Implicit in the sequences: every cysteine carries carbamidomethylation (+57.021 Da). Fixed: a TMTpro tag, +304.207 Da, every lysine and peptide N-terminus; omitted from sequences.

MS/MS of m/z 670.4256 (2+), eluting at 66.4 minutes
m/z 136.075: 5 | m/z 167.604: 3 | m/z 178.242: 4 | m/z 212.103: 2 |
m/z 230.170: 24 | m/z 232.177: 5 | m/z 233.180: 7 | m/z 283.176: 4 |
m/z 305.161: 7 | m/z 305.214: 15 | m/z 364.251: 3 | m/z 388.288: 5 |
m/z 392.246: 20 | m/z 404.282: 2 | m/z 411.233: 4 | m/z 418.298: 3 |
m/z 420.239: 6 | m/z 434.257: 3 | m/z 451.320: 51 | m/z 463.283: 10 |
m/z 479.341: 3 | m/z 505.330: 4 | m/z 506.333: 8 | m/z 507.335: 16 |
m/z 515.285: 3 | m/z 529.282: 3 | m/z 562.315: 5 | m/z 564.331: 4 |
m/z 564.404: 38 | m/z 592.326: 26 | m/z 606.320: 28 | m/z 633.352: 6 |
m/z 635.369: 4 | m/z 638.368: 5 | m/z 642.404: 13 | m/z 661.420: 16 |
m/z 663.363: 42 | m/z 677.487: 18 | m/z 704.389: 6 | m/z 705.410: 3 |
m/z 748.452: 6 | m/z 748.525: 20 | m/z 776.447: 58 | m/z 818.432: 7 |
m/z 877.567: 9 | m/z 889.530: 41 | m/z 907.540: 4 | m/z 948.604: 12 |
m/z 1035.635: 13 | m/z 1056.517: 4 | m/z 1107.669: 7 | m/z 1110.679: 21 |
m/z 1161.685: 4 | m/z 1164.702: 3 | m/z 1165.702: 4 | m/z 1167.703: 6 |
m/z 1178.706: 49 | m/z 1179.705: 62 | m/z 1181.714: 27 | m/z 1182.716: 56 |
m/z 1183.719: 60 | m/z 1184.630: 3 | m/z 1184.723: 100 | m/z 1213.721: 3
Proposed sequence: SAEALLK (likely); alternatively SAEAILK (unlikely)
Assigned peaks under the best match: b(5) at 776.447, y(1) at 451.320, b(4) at 663.363, b(6) at 889.530, y(2) at 564.404, b(3) at 592.326, b(1) at 392.246, y(4) at 748.525, y(3) at 677.487, parent-H2O++ at 661.420, cleaved tag at 305.214, y(6) at 948.604, b(2) at 463.283, y(5) at 877.567, a(5) at 748.452, a(3) at 564.331, a(4) at 635.369, a(1) at 364.251

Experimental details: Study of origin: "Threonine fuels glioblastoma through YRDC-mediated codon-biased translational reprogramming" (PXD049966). Source species: Homo sapiens. Recorded for this sample: strain: GSC456; material: glioblastoma stem cells; health: glioblastoma; fraction: 04. Enzyme used for proteolysis: trypsin. Instrument used: Orbitrap Fusion Lumos. Fragmentation used: HCD.